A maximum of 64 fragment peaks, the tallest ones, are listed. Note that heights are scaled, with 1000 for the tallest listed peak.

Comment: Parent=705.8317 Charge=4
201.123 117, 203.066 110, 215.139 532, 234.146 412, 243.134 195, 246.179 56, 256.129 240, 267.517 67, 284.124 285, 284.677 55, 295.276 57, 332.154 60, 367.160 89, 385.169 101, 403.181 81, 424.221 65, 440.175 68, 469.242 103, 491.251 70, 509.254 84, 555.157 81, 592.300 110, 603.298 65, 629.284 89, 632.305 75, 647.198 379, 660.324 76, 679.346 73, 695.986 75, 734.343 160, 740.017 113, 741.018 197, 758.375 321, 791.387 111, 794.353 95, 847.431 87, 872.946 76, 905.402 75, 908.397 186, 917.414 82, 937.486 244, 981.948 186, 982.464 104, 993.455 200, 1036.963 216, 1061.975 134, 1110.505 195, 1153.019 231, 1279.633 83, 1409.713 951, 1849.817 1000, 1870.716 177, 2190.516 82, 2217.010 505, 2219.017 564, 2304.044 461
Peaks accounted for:
m/z 234.146: y2 +SK
m/z 592.300: y5 +DKD
m/z 794.353: y7 +SD
m/z 908.397: y8 +N
m/z 1849.817: y16
m/z 981.948: y17^2+ +L
m/z 740.017: y20^3+ +PGT
m/z 1153.019: y21^2+ +S
m/z 203.066: b2 +N(deam)S
m/z 403.181: b4 +VT
m/z 603.298: b6 +LS
m/z 284.124: b3-H2O
m/z 385.169: b4-H2O
m/z 256.129: internal PGT
Peptide matches:
- N(deam)SVTLSPGTLGLSDKDYYNSDDKDSK	85%
- another sequence or form	15%
Modified residues: deamidation on N1 | Mass error: -0.3 ppm | Share of listed intensity explained: 30% | Bond coverage: 10 of 25 | From protein: Endothelin-converting enzyme/putative endopeptidase (SAMN05444388_108136, A0A1M5RHI3) | Order not shown by the fragments: N1-S2, V3-T4, P7-T9, G11-Y18, S20-D21, D22-D24, S25-K26

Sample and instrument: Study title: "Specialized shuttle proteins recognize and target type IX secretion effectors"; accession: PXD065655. This sample is of Flavobacterium johnsoniae origin. Sample details: strain: CJ1827 (streptomycin-resistant derivative of ATCC 17061); material: cell lysate; medium: Casitone Yeast Extract (CYE); extract: anti-GFP co-immunoprecipitation after DSSO cross-linking. The protease here was trypsin. The instrument in this experiment was Q Exactive Plus. Multiply charged fragments may be listed at their singly charged m/z, since the data were charge-deconvoluted.